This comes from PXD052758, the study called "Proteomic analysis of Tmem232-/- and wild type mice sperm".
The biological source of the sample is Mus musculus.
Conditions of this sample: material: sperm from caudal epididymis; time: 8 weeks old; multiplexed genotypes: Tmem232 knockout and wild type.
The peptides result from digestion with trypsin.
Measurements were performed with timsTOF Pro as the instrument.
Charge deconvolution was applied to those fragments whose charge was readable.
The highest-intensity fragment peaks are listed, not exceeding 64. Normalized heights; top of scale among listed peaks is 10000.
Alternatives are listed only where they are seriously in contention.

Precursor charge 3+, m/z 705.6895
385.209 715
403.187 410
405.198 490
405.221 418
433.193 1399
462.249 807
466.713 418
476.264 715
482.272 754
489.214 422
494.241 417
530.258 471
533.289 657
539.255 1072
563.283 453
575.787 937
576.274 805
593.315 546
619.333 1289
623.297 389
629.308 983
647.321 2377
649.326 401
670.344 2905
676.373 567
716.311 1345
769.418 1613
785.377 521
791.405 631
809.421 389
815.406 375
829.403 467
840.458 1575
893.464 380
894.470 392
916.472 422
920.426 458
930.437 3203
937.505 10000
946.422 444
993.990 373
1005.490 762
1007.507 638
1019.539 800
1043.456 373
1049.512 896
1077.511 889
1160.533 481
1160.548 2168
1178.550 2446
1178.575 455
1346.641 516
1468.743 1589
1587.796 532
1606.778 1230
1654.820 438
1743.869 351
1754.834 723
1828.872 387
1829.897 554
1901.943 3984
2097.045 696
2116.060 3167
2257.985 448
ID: TLASHHPADFTPAVHASLDK, 0.99
PTMs: none; Chemical formula: C94H143N27O29; Theoretical neutral mass: 2114.0545 Da; Precursor error: -3.7 ppm; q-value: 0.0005
Peak identities:
385.209  y7(2+)
405.221  internal-PAVH
433.193  internal-ASHH
462.249  y4
530.258  b10-18(2+)
533.289  y5
539.255  b10(2+)
593.315  y11(2+)
629.308  b6-18
647.321  b6
670.344  y6
769.418  y7
815.406  b8
840.458  y8
930.437  b9
937.505  y9
1007.507  y19(2+)
1049.512  a10
1077.511  b10
1160.548  b11-18
1178.550  b11
1346.641  b13
1468.743  y14
1587.796  y15-18
1829.897  y17